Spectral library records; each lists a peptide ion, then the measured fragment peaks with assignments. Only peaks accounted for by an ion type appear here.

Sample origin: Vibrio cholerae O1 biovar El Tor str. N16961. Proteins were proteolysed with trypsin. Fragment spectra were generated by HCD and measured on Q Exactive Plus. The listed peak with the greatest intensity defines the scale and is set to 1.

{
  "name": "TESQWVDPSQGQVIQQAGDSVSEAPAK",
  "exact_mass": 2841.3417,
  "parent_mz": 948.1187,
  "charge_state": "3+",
  "peak_list": {"101.071": [0.13, "immonium Q"],"147.112": [0.18, "y1"],"203.102": [0.11, "a2"],"216.097": [0.18, "int(SQ)"],"231.096": [0.36, "b2"],"242.148": [0.13, "int(IQ)"],"285.155": [0.12, "int(GQV)"],"315.201": [1.00, "y3"],"386.238": [0.46, "y4"],"402.176": [0.11, "int(SQW)"],"428.176": [0.31, "b4-H2O"],"446.186": [0.22, "b4"],"498.229": [0.25, "int(WVDP)"],"501.245": [0.12, "int(SQWV)"],"515.277": [0.11, "y5"],"602.312": [0.54, "y6"],"604.269": [0.14, "a5"],"632.266": [0.36, "b5"],"701.377": [0.11, "y7"],"713.323": [0.44, "b6-H2O"],"731.334": [0.44, "b6"],"788.413": [0.28, "y8"],"846.360": [0.42, "b7"],"903.435": [0.19, "y9"],"960.459": [1.00, "y10"],"998.998": [0.13, "y20++"],"1031.499": [0.72, "y11"],"1142.530": [0.25, "y12-NH3"],"1159.553": [0.45, "y12"],"1270.587": [0.32, "y13-NH3"],"1287.616": [0.37, "y13"],"1400.702": [0.32, "y14"]}
}
Chance of being right: 0.99

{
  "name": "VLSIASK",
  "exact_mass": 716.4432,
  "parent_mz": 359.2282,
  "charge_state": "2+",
  "peak_list": {"130.083": [0.09, "y1-NH3"],"147.110": [0.19, "y1"],"185.125": [0.02, "int(IA)"],"185.164": [0.84, "a2"],"201.122": [0.17, "y4-NH3++"],"213.159": [0.18, "b2"],"216.133": [0.09, "y2-H2O"],"234.144": [0.35, "y2"],"272.158": [0.11, "int(SIA)"],"282.178": [0.02, "b3-H2O"],"287.169": [0.06, "y3-H2O"],"305.180": [0.46, "y3"],"418.264": [0.11, "y4"],"487.280": [0.02, "y5-H2O"],"505.295": [1.00, "y5"],"600.367": [0.10, "y6-H2O"],"618.379": [0.43, "y6"]}
}
Chance of being right: 0.99

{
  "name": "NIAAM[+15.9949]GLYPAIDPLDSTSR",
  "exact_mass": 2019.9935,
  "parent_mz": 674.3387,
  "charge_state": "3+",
  "peak_list": {"136.075": [0.28, "immonium Y"],"169.096": [0.18, "int(PA)"],"175.118": [0.04, "y1"],"200.138": [0.23, "a2"],"228.132": [0.10, "b2"],"388.198": [0.15, "y7++"],"397.204": [0.26, "int(PAID)"],"450.227": [0.16, "y4"],"565.260": [0.17, "y5"],"574.264": [0.11, "b6"],"659.349": [0.04, "a7"],"670.320": [0.04, "b7-NH3"],"678.334": [0.11, "y6"],"687.345": [0.13, "b7"],"775.390": [1.00, "y7"],"833.375": [0.04, "b8-NH3"],"850.401": [0.15, "b8"],"890.422": [0.28, "y8"],"1003.488": [0.05, "y9"],"1074.532": [0.04, "y10"],"1171.592": [0.21, "y11"]}
}
Chance of being right: 0.99

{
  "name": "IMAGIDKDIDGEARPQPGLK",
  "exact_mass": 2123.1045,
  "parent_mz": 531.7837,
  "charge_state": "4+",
  "peak_list": {"104.053": [0.21, "immonium M"],"129.102": [1.00, "y1-H2O"],"130.086": [0.33, "y1-NH3"],"147.112": [0.64, "y1"],"217.136": [0.75, "a2"],"245.131": [0.17, "b2"],"414.272": [0.21, "y4"],"433.763": [0.20, "y8++"],"526.794": [0.29, "y10++"],"584.313": [0.12, "y11++"],"603.650": [0.14, "y17+++"],"603.987": [0.18, "y17+++ isotope"],"627.332": [0.33, "y18+++"],"640.852": [0.15, "y12++"],"671.017": [0.16, "y19+++"],"698.362": [0.30, "y13++"],"762.412": [0.12, "y14++"],"819.922": [0.30, "y15++"],"989.490": [0.12, "b19++"]}
}
Chance of being right: 0.99

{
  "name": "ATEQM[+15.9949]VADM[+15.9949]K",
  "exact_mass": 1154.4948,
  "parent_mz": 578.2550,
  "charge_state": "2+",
  "peak_list": {"101.071": [0.23, "immonium Q"],"102.055": [0.62, "immonium E"],"129.102": [1.00, "y1-H2O"],"130.086": [0.24, "y1-NH3"],"145.097": [0.53, "a2"],"147.113": [0.63, "y1"],"155.082": [0.47, "b2-H2O"],"173.092": [0.19, "b2"],"230.149": [0.69, "y2-CH4SO"],"284.125": [0.21, "b3-H2O"],"294.148": [0.83, "y2"],"409.176": [0.60, "y3"],"416.211": [0.18, "y4-CH4SO"],"480.213": [0.73, "y4"],"662.317": [0.20, "y6-CH4SO"],"726.317": [0.42, "y6"],"790.380": [0.18, "y7-CH4SO"],"837.342": [0.23, "y7-NH3"],"919.416": [0.22, "y8-CH4SO"]}
}
Chance of being right: 0.99